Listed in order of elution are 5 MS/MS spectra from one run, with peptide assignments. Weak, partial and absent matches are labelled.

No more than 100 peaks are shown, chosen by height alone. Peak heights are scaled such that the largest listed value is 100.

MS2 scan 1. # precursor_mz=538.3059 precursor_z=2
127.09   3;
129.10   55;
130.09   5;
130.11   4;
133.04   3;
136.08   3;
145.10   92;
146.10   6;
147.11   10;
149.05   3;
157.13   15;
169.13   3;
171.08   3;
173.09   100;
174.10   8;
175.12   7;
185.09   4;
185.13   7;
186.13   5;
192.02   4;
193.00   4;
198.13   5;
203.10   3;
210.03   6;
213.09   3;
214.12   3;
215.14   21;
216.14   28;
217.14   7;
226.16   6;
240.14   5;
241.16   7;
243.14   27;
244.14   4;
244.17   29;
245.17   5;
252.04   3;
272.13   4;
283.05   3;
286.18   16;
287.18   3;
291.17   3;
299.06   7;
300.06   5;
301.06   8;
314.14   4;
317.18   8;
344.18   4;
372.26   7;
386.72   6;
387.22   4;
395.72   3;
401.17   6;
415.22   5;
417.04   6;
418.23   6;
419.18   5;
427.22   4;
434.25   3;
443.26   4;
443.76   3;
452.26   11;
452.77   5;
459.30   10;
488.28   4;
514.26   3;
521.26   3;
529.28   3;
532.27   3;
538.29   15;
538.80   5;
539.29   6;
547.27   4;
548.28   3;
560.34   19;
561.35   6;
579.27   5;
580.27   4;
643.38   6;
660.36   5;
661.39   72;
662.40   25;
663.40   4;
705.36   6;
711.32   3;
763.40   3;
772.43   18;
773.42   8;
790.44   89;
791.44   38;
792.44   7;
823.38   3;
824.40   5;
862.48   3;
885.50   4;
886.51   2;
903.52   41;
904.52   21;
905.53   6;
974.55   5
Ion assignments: {"129.10": "y1-H2O", "130.09": "y1-NH3", "130.11": "y1-H2O isotope", "145.10": "a2", "146.10": "a2 isotope", "147.11": "y1", "157.13": "internal AI-CO", "173.09": "b2", "174.10": "b2 isotope", "185.09": "internal TT-H2O", "185.13": "internal AI", "198.13": "internal SK-H2O", "203.10": "internal TT", "215.14": "internal IE-CO", "216.14": "internal SK", "217.14": "internal SK isotope", "226.16": "y2-H2O", "243.14": "internal IE", "244.14": "internal IE isotope", "244.17": "y2", "245.17": "y2 isotope", "286.18": "b3", "287.18": "b3 isotope", "317.18": "internal TSK", "344.18": "internal IET", "372.26": "y3", "386.72": "y7-H2O++", "387.22": "a4", "395.72": "y7++", "415.22": "b4", "418.23": "internal TTSK", "419.18": "internal ETTS", "443.26": "y8-H2O++", "452.26": "y8++", "452.77": "y8++ isotope", "459.30": "y4", "560.34": "y5", "561.35": "y5 isotope", "643.38": "y6-H2O", "661.39": "y6", "662.40": "y6 isotope", "663.40": "y6 2nd isotope", "772.43": "y7-H2O", "773.42": "y7-H2O isotope", "790.44": "y7", "791.44": "y7 isotope", "792.44": "y7 2nd isotope", "885.50": "y8-H2O", "886.51": "y8-H2O isotope", "903.52": "y8", "904.52": "y8 isotope", "905.53": "y8 2nd isotope", "974.55": "y9"}
Plausible peptides:
1. TAIETTSKPK [firm]
Bond coverage: 9 of 9
From protein: Short-chain dehydrogenase/reductase (BmSDR1, D4Q9I1)
Order taken from the database: none

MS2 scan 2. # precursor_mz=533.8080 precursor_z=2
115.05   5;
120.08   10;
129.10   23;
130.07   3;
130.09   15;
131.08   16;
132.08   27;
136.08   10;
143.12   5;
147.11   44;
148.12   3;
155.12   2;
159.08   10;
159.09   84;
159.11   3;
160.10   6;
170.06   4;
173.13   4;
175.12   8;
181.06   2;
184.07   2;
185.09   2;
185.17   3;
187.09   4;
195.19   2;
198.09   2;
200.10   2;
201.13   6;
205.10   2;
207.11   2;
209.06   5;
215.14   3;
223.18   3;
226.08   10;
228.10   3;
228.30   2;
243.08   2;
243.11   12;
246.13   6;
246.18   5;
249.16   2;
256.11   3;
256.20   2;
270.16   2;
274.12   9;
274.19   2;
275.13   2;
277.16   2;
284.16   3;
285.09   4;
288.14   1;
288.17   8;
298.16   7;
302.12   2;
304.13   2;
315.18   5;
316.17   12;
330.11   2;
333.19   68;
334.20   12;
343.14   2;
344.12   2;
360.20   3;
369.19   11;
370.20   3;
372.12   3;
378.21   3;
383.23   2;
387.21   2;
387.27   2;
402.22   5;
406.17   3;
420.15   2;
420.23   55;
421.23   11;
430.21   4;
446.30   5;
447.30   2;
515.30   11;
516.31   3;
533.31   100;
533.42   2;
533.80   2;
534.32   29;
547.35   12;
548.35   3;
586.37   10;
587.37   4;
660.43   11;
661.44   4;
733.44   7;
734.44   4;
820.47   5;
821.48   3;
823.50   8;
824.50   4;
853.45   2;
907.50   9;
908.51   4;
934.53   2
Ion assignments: {"129.10": "y1-H2O", "130.09": "y1-NH3", "136.08": "imm Y", "147.11": "y1", "148.12": "y1 isotope", "215.14": "y4-NH3++", "226.08": "b2-NH3", "243.11": "b2", "246.18": "y2", "360.20": "internal YLT-H2O", "378.21": "internal YLT", "406.17": "b3", "446.30": "y4", "447.30": "y4 isotope", "547.35": "y5", "548.35": "y5 isotope", "660.43": "y6", "661.44": "y6 isotope", "823.50": "y7", "824.50": "y7 isotope", "934.53": "y8-NH3"}
Plausible peptides:
1. NQYLTLSVK isolated at M+1 [firm]
Bond coverage: 6 of 8
From protein: 30K protein 4 (101747018, H9B437)
Order taken from the database: N1-Q2, L6-S7

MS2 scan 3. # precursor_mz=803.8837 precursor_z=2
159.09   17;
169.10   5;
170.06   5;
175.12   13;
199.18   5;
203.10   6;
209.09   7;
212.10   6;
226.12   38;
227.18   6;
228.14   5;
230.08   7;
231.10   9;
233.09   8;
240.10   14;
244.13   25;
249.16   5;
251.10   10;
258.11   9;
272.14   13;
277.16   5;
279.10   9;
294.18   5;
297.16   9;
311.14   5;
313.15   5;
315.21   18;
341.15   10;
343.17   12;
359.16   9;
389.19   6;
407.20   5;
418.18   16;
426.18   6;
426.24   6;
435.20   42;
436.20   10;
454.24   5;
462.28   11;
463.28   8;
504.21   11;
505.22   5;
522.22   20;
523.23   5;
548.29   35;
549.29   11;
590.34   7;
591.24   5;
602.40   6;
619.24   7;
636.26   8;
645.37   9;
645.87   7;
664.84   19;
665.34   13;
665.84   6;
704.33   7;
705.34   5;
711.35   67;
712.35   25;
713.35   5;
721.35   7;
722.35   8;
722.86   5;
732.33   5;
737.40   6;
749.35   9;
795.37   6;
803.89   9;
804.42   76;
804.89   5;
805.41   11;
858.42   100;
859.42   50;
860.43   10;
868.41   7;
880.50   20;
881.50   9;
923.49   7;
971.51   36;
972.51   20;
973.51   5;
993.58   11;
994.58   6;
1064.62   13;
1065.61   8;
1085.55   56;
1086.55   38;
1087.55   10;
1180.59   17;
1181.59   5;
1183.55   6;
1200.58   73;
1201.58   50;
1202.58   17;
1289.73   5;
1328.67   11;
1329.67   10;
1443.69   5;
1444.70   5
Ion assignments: {"175.12": "y1", "228.14": "internal NL", "230.08": "internal DN", "244.13": "internal DK", "249.16": "internal YI-CO", "251.10": "a2", "272.14": "y2", "277.16": "internal YI", "279.10": "b2", "311.14": "internal FY", "359.16": "internal DKD", "389.19": "b3-H2O", "407.20": "b3", "418.18": "y3-NH3", "435.20": "y3", "436.20": "y3 isotope", "504.21": "b4-H2O", "505.22": "b4-H2O isotope", "522.22": "b4", "523.23": "b4 isotope", "548.29": "y4", "549.29": "y4 isotope", "619.24": "b5-NH3", "636.26": "b5", "664.84": "y10++", "665.34": "y10++ isotope", "665.84": "y10++ 2nd isotope", "711.35": "y5", "712.35": "y5 isotope", "713.35": "y5 2nd isotope", "721.35": "a6", "722.35": "y11++", "722.86": "y11++ isotope", "732.33": "b6-NH3", "749.35": "b6", "795.37": "precursor-NH3++", "803.89": "precursor++", "858.42": "y6", "859.42": "y6 isotope", "860.43": "y6 2nd isotope", "971.51": "y7", "972.51": "y7 isotope", "973.51": "y7 2nd isotope", "1085.55": "y8", "1086.55": "y8 isotope", "1087.55": "y8 2nd isotope", "1183.55": "y9-NH3", "1200.58": "y9", "1201.58": "y9 isotope", "1202.58": "y9 2nd isotope", "1328.67": "y10", "1329.67": "y10 isotope", "1443.69": "y11", "1444.70": "y11 isotope"}
Plausible peptides:
1. YDKDNLFYIYN[Ammonia-loss]R [fair]

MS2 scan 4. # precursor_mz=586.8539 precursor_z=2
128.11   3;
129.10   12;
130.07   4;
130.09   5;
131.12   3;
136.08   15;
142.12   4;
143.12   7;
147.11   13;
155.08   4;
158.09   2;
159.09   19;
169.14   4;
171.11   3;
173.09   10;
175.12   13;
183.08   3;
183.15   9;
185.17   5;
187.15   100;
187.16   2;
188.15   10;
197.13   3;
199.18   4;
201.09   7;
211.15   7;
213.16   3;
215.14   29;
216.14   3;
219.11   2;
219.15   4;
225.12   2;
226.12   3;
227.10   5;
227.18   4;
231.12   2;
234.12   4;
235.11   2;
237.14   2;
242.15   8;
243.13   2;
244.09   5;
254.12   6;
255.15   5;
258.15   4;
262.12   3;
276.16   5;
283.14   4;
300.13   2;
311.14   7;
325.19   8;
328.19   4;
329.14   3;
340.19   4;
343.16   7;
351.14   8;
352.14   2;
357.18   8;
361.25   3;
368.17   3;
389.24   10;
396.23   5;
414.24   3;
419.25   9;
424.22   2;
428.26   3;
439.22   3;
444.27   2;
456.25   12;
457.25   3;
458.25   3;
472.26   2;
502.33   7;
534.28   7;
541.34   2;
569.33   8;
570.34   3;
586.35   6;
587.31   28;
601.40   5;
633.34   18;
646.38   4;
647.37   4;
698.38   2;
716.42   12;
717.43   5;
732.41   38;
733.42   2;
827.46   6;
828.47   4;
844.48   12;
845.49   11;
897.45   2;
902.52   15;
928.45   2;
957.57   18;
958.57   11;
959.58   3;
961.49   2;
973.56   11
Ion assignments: {"129.10": "y1-H2O", "130.09": "y1-NH3", "147.11": "y1", "187.15": "a2", "188.15": "a2 isotope", "197.13": "b2-H2O", "215.14": "b2", "216.14": "b2 isotope", "258.15": "y2-H2O", "276.16": "y2", "328.19": "internal DVI", "343.16": "internal QDV", "357.18": "internal IQD", "389.24": "y3", "456.25": "internal IQDV", "457.25": "internal IQDV isotope", "502.33": "y4", "601.40": "y5", "716.42": "y6", "717.43": "y6 isotope", "827.46": "y7-NH3", "828.47": "y7-NH3 isotope", "844.48": "y7", "845.49": "y7 isotope", "957.57": "y8", "958.57": "y8 isotope", "959.58": "y8 2nd isotope"}
Plausible peptides:
1. TIIQDVILEK isolated at M+1 [firm]
Bond coverage: 8 of 9
From protein: LEM domain-containing protein (101739908, A0A8R2LXJ7)
Order taken from the database: T1-I2

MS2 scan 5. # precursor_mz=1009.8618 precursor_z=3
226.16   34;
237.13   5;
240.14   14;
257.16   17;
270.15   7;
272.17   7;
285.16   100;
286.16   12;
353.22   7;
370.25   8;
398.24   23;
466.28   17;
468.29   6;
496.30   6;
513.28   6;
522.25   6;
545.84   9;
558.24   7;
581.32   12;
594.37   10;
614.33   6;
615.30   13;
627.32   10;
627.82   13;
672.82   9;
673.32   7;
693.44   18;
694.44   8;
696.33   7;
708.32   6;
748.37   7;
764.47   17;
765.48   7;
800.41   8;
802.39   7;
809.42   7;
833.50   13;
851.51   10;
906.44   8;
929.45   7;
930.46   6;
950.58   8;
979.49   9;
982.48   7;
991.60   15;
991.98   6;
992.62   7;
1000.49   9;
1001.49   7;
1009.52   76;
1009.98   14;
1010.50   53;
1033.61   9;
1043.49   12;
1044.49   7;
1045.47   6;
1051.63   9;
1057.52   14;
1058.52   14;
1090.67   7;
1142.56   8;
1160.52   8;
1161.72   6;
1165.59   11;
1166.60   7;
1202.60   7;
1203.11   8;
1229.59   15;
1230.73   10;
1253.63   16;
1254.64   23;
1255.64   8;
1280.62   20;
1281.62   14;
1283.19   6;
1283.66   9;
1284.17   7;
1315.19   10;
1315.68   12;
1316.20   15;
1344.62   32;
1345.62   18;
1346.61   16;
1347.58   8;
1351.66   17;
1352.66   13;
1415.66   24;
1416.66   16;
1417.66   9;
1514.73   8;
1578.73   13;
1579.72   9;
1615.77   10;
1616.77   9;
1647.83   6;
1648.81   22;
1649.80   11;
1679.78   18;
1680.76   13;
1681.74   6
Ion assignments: {"257.16": "a3", "285.16": "b3", "286.16": "b3 isotope", "370.25": "a4", "398.24": "b4", "466.28": "y3", "496.30": "b10++", "522.25": "y8++", "545.84": "b11++", "594.37": "internal PKPASL", "615.30": "y10++", "672.82": "y11++", "673.32": "y11++ isotope", "696.33": "y5", "708.32": "y12++", "809.42": "y6", "979.49": "y8-CH4SO", "991.60": "b10", "1043.49": "y8", "1044.49": "y8 isotope", "1090.67": "b11", "1142.56": "y9", "1165.59": "y10-CH4SO", "1166.60": "y10-CH4SO isotope", "1202.60": "y22++", "1203.11": "y22++ isotope", "1229.59": "y10", "1230.73": "b13-H2O", "1280.62": "y11-CH4SO", "1281.62": "y11-CH4SO isotope", "1344.62": "y11", "1345.62": "y11 isotope", "1351.66": "y12-CH4SO", "1352.66": "y12-CH4SO isotope", "1415.66": "y12", "1416.66": "y12 isotope", "1417.66": "y12 2nd isotope", "1514.73": "y13-CH4SO", "1578.73": "y13", "1579.72": "y13 isotope", "1615.77": "y14-CH4SO", "1616.77": "y14-CH4SO isotope", "1679.78": "y14"}
Plausible peptides:
1. GNLIPKPASLVASVTYAN[Deamidated]SVSM[Oxidation]LDDKYR isolated at M+1 [good]
Bond coverage: 15 of 27
From protein: Apolipophorin protein (I, G1UIS8)
Order taken from the database: G1-L3, P5-K6, P7-L10, A12-V14, S21-M22, K26-R28

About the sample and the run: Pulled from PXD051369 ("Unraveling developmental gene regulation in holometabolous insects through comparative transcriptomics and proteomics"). This sample is of Bombyx mori origin. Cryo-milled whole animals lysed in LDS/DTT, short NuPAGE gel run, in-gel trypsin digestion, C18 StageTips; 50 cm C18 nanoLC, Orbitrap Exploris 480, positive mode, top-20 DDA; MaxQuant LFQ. Recorded for this sample: material: whole animal; time: egg, freshly laid (white); stage: egg. Enzymatic digestion was performed using trypsin. Acquisition: HCD on Orbitrap Exploris 480.